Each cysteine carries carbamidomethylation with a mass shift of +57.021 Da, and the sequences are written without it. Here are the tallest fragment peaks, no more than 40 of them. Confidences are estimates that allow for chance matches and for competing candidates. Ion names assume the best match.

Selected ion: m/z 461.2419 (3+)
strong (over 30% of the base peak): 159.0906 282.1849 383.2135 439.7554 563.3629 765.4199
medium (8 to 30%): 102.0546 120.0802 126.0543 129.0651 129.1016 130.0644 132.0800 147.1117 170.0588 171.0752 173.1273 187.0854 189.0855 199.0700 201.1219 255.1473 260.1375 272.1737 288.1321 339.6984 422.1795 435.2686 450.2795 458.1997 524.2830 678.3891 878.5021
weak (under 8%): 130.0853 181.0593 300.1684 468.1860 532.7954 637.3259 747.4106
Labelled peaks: {"W immonium": 159.09, "y_6": 765.42, "y_4": 563.36, "y_4(2+)": 282.18, "y_6(2+)": 383.21, "y_7(2+)": 439.76, "y_7": 878.50, "y_5": 678.39, "int(TW-CO)": 260.14, "int(WL-CO)": 272.17, "int(TW)": 288.13, "a_1": 102.05, "F immonium": 120.08, "b_2-H2O": 199.07, "y_1-H2O": 129.10, "int(LS-CO)": 173.13, "int(LS)": 201.12, "y_8-NH3(2+)": 524.28, "a_2": 189.09, "y_3": 450.28, "y_1": 147.11, "y_5(2+)": 339.70, "y_1-NH3": 130.09, "y_8(2+)": 532.80, "int(WL)": 300.17, "y_6-H2O": 747.41}
Potential peptides:
1. ESTWLSDLRFK (0.99)
Modifications: none
Chemical formula: C63H96N16O19
Calculated monoisotopic mass: 1380.7038 Da
Mass error: +0.1 ppm
Explained intensity: 79%
Cleavages seen: 7 of 10
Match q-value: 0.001
Residues the ladder does not order: E1-T3, R9-F10

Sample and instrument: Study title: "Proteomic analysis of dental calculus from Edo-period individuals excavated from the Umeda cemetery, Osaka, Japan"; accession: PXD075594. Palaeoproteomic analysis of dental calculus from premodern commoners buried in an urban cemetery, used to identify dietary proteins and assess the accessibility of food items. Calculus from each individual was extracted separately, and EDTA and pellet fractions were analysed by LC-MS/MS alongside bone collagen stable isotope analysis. Conditions of this sample: organism: Homo sapiens; material: dental calculus (archaeological). The digest was prepared with trypsin. Fragmentation was carried out by HCD, with Q Exactive Plus as the instrument.